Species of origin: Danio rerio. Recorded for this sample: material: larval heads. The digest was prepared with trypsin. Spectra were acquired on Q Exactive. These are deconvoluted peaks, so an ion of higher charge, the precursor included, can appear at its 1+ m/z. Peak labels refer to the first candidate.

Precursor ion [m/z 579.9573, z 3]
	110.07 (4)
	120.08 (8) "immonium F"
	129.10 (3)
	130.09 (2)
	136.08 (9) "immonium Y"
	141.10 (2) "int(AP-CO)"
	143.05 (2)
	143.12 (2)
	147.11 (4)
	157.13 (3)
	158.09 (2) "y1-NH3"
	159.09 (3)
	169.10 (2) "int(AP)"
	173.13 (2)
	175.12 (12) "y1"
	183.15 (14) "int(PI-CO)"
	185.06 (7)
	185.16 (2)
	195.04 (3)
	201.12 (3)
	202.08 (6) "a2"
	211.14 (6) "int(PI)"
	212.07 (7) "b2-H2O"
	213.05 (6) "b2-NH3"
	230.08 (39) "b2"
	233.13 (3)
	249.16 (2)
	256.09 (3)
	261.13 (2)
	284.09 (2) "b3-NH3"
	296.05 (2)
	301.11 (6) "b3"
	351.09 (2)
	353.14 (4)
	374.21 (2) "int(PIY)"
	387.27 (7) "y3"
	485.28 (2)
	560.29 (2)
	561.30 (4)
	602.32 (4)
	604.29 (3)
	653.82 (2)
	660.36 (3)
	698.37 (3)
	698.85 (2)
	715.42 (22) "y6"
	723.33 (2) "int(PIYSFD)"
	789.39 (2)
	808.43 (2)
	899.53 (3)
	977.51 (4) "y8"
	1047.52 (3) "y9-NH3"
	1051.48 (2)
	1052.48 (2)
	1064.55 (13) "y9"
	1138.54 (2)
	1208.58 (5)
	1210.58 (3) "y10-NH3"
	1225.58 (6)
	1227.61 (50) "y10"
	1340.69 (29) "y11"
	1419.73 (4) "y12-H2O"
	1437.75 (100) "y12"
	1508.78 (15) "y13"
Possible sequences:
1. DNAPIYSFDGRDVLR	firm
Modifications: none
Formula: C76H116N22O25
Theoretical neutral mass: 1736.8482 Da
Precursor mass error: +1.1 ppm
Explained intensity: 79%
Cleavages seen: 9 of 14
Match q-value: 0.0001
Source protein: Collagen alpha-1(XVIII) chain (col18a1a, A0A8M9QJR2)
Measured neutral mass: 1736.850 Da
Residues whose order the peaks leave open: D1-N2, F8-D9, G10-D12, V13-L14